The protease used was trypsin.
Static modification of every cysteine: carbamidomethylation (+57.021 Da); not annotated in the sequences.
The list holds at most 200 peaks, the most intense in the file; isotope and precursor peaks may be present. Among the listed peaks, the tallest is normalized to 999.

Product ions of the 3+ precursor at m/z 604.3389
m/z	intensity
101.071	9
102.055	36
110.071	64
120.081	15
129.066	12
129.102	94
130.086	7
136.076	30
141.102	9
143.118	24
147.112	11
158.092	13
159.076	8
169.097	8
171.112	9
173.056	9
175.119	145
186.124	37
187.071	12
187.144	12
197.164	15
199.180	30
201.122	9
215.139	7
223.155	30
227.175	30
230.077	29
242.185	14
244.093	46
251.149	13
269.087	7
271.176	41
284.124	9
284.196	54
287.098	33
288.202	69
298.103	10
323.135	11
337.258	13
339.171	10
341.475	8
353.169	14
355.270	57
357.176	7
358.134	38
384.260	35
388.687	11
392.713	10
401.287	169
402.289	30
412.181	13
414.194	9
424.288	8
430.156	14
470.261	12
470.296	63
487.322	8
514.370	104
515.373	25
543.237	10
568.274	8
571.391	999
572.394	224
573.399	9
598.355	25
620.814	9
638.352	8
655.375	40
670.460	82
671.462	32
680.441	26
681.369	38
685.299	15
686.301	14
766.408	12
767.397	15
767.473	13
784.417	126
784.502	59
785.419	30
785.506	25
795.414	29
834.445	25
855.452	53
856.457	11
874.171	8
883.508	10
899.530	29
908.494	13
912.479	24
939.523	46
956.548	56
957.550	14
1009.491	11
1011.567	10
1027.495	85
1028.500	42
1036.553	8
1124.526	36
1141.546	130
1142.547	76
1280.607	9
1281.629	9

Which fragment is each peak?
imm(Q) (101.071); imm(E) (102.055); int(AG) (129.066); int(GI-CO) (143.118); y1-NH3 (158.092); int(GE-CO) (159.076); int(GI) (171.112); int(GD) (173.056); y1 (175.119); int(GE) (187.071); int(LL-CO) (199.180); int(LL) (227.175); int(DN) (230.077); b2 (242.185); int(DQ) (244.093); y2-NH3 (271.176); int(GIL) (284.196); int(GDN) (287.098); y2 (288.202); b3-H2O (337.258); b3 (355.270); int(LDQ) (357.176); int(AGDN) (358.134); y3-NH3 (384.260); b7++ (392.713); y3 (401.287); y3 13C (402.289); int(LDQG) (414.194); int(DQGE) (430.156); y9-NH3++ (470.261); b4 (470.296); y4 (514.370); y4 13C (515.373); y5 (571.391); y5 13C (572.394); y5 13C2 (573.399); b5 (598.355); b12++ (620.814); b6-NH3 (638.352); b6 (655.375); y6 (670.460); y6 13C (671.462); b7-H2O (766.408); b7-NH3 (767.397); y7-NH3 (767.473); b7 (784.417); y7 (784.502); b7 13C (785.419); y7 13C (785.506); b8 (855.452); b8 13C (856.457); y8 (899.530); b9 (912.479); y9-NH3 (939.523); y9 (956.548); y9 13C (957.550); b10-H2O (1009.491); b10 (1027.495); b10 13C (1028.500); b11-NH3 (1124.526); b11 (1141.546); b11 13C (1142.547); b13-NH3 (1280.607)

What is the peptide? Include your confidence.
KLLDQGEAGDNVGILLR
Certainty: good